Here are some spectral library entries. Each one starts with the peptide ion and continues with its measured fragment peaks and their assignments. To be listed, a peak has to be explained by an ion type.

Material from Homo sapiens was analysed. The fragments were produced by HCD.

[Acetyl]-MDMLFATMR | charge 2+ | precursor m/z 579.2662
[120.082,3%] [imm F]
[146.064,13%] [a1]
[158.093,3%] [y1-NH3]
[174.059,24%] [b1]
[175.120,12%] [y1]
[205.102,1%] [int. TM-CO]
[217.138,5%] [int. ML-CO]
[219.081,10%] [int. DM-CO]
[219.114,2%] [int. FA]
[233.096,2%] [int. TM]
[245.133,2%] [int. ML]
[247.076,8%] [int. DM]
[289.087,40%] [b2]
[289.133,4%] [y2-NH3]
[302.152,1%] [int. FAT-H2O]
[306.161,6%] [y2]
[320.163,2%] [int. FAT]
[332.198,1%] [int. LFA]
[360.160,3%] [int. DML]
[390.183,4%] [y3-NH3]
[392.133,8%] [a3]
[402.116,2%] [b3-H2O]
[407.210,13%] [y3]
[420.128,23%] [b3]
[460.237,2%] [y4-H2O]
[461.221,2%] [y4-NH3]
[478.247,32%] [y4]
[533.212,9%] [b4]
[607.306,3%] [y5-H2O]
[608.292,4%] [y5-NH3]
[625.317,100%] [y5]
[720.389,2%] [y6-H2O]
[738.401,50%] [y6]
[869.443,12%] [y7]
[984.469,20%] [y8]
ID confidence: secure

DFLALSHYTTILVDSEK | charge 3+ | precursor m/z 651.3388
[110.071,19%] [imm H]
[120.081,30%] [imm F]
[129.102,7%] [y1-H2O]
[130.086,9%] [y1-NH3]
[136.076,6%] [imm Y]
[147.113,16%] [y1]
[157.133,4%] [int. LA-CO]
[185.128,7%] [int. LA]
[197.103,4%] [int. SH-CO]
[213.159,4%] [int. LV]
[215.102,2%] [int. VD]
[225.098,14%] [int. SH]
[227.175,2%] [int. IL]
[235.107,100%] [a2]
[258.145,6%] [y2-H2O]
[263.102,33%] [b2]
[273.134,4%] [int. HY-CO]
[276.155,2%] [y2]
[301.129,2%] [int. HY]
[320.171,2%] [int. LSH-H2O]
[338.182,4%] [int. LSH]
[363.186,20%] [y3]
[376.186,7%] [b3]
[388.161,6%] [int. SHY]
[409.218,2%] [int. ALSH]
[447.224,2%] [b4]
[460.202,2%] [y4-H2O]
[478.213,12%] [y4]
[577.282,17%] [y5]
[653.336,5%] [y11²⁺]
[690.366,16%] [y6]
[788.910,2%] [y14²⁺]
[789.413,4%] [y14²⁺ iso1]
[803.448,4%] [y7]
[904.499,2%] [y8]
[987.533,1%] [y9-H2O]
[1005.544,8%] [y9]
[1168.605,8%] [y10]
[1392.694,2%] [y12]
ID confidence: secure

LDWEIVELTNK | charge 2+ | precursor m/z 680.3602
[102.055,42%] [imm E]
[129.102,54%] [y1-H2O]
[130.087,11%] [y1-NH3]
[147.113,32%] [y1]
[159.091,100%] [imm W]
[201.123,32%] [a2]
[216.099,10%] [int. TN]
[229.119,32%] [b2]
[261.156,9%] [y2]
[288.132,7%] [int. WE-CO]
[302.111,9%] [int. DW]
[316.127,31%] [int. WE]
[362.202,23%] [y3]
[415.197,10%] [b3]
[431.159,7%] [int. DWE]
[475.290,8%] [y4]
[544.240,12%] [b4]
[604.330,28%] [y5]
[703.399,47%] [y6]
[816.482,56%] [y7]
[945.527,33%] [y8]
[1131.600,14%] [y9]
[1246.619,13%] [y10]
ID confidence: secure

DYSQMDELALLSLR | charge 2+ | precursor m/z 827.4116
[136.076,11%] [imm Y]
[175.119,10%] [y1]
[201.124,13%] [int. LS]
[215.139,5%] [int. EL-CO]
[216.098,34%] [int. SQ]
[243.134,5%] [int. EL]
[251.102,100%] [a2]
[279.098,42%] [b2]
[348.122,7%] [b3-H2O]
[366.132,10%] [b3]
[375.235,43%] [y3]
[488.320,36%] [y4]
[601.402,30%] [y5]
[672.442,68%] [y6]
[785.526,29%] [y7]
[914.567,31%] [y8]
[1029.592,75%] [y9]
[1160.636,92%] [y10]
[1375.724,9%] [y12]
ID confidence: secure